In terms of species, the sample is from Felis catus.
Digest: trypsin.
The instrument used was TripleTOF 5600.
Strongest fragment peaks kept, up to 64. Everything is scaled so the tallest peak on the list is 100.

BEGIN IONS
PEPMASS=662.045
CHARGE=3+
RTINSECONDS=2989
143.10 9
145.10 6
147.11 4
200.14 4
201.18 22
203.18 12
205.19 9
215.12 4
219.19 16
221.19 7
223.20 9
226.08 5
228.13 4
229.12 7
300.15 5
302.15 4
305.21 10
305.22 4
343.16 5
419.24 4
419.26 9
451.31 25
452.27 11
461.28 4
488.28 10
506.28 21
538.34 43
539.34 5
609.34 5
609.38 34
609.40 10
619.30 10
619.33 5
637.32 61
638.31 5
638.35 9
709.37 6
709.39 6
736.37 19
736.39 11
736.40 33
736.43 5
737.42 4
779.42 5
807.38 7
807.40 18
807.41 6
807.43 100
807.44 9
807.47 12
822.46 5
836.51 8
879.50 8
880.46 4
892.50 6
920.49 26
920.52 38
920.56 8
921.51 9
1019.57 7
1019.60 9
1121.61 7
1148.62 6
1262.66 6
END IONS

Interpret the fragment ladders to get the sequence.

With a charge of 3+, the precursor at m/z 662.045 amounts to 1983.113 Da as a neutral molecule.

y ions, from the C-terminus, starting at water plus a proton (19.018):
y1 451.31: +432.29 = K(+304.21)
y2 538.34: +87.03 = S
y3 609.38: +71.04 = A
y5 836.51: +227.13 = a gap that may be A + R, or L/I + N, or Q + V (this step gives no order)
Last y ion to MH+: 1147.61 = a stretch of undetermined residues

b ladder as read from the N-terminus, with a proton (1.007) as the base:
b1 419.26: +418.25 = N with the terminal +304.21
b2 506.28: +87.02 = S
b3 637.32: +131.04 = M
b4 736.40: +99.08 = V
b5 807.43: +71.03 = A
b6 920.52: +113.09 = L/I
b7 1019.60: +99.08 = V

b 1019.60 plus y 836.51 differs from the neutral mass plus two protons by 129.02 = E

Result: (+304.21)-NSMVALVE{227.13}ASK(+304.21), incomplete where a mass is shown. L = Leu or Ile.

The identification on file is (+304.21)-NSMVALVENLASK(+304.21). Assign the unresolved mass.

NL accounts for the 227.13 gap (calc. 227.127).
Its calculated mass is 1983.128 Da, and the precursor gives 1983.113.

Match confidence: 0.99
Fragment assignments:
807.43  b5
637.32  b3
538.34  y2
920.52  b6
609.38  y3
736.40  b4
451.31  y1
506.28  b2
488.28  b2-H2O
305.21  cleaved tag
1019.60  b7
419.26  b1
836.51  y5
229.12  VE internal
1148.62  b8
1262.66  b9
609.34  a3
619.33  b3-H2O
228.13  NL internal